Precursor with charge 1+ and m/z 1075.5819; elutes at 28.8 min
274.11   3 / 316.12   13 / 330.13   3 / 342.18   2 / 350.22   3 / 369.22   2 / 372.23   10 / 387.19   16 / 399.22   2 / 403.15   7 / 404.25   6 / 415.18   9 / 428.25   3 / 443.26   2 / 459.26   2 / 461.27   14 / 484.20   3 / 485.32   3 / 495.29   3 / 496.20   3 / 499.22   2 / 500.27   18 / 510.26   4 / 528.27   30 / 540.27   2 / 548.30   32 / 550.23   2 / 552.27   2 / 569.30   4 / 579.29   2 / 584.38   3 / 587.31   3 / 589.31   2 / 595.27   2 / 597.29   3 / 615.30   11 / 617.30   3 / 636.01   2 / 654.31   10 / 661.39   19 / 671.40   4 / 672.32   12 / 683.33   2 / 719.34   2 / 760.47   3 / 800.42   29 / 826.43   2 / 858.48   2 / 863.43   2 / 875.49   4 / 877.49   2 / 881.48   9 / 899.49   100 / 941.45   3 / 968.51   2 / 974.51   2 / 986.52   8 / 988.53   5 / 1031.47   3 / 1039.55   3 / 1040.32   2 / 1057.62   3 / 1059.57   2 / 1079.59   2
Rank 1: AEDVLSGKVSA [confident]
PTMs: none
Theoretical neutral mass: 1074.5557 Da
Mass error: +17.6 ppm
Matched intensity: 77%
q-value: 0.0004
Observed mass: 1074.575 Da
Residues the ladder does not order: A1-E2
Peak identities: 404.25 is y4, 461.27 is y5, 548.30 is y6, 661.39 is y7, 760.47 is y8, 875.49 is y9, 316.12 is b3, 415.18 is b4, 528.27 is b5, 615.30 is b6, 672.32 is b7, 800.42 is b8, 899.49 is b9, 986.52 is b10, 443.26 is y5-18, 510.26 is b5-18, 597.29 is b6-18, 654.31 is b7-18, 881.48 is b9-18, 968.51 is b10-18, 387.19 is a4, 500.27 is a5, 587.31 is a6, 372.23 is int. SGKV

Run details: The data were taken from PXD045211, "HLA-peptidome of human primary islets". The material is from Homo sapiens. Recorded for this sample: material: pancreatic islets; clinical group: non-diabetic donor; treatment: none (untreated); extract: HLA class I-bound peptides (W6/32 immunoprecipitation). Protease: none. Spectrometer: timsTOF SCP.